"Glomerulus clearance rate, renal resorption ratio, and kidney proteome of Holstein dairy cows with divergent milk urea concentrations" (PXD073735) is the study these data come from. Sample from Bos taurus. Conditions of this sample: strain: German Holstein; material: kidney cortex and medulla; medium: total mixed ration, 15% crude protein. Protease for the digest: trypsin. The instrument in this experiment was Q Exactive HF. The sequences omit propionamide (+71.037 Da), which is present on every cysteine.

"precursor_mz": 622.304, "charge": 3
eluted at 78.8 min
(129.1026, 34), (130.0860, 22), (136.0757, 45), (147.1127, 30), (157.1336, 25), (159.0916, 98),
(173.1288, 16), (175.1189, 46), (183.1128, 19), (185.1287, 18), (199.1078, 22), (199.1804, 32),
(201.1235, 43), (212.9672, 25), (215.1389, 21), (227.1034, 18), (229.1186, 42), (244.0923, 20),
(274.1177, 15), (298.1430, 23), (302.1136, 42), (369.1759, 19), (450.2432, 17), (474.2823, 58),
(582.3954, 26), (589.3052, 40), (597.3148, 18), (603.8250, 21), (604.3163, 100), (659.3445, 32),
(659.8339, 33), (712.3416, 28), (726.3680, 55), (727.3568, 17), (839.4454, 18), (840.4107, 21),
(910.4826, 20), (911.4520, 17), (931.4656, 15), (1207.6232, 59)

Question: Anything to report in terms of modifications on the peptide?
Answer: Yes, the peptide carries deamidation on N12.

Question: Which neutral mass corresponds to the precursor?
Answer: From (m/z − 1.00728) × 3 we get 1863.890 Da.

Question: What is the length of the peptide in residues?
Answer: 15 amino acid residues.

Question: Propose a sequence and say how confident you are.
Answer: IDWDQPAEAIHN[Deamidated]WIR
Est. probability: 99%

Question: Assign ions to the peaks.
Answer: 604.3163 y10 2+; 159.0916 imm W; 1207.6232 y10; 474.2823 y3; 726.3680 y5; 175.1189 y1; 201.1235 a2; 229.1186 b2; 302.1136 internal DW; 589.3052 y4; 659.8339 y11-NH3 2+; 659.3445 y11-H2O 2+; 157.1336 internal AI-CO; 244.0923 internal DQ; 910.4826 y7; 369.1759 internal PAEA; 185.1287 internal AI; 839.4454 y6; 274.1177 internal DW-CO

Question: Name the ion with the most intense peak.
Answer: m/z 604.3163 is assigned as y10 2+, that is, the last 10 residues (PAEAIHNWIR), charge 2+.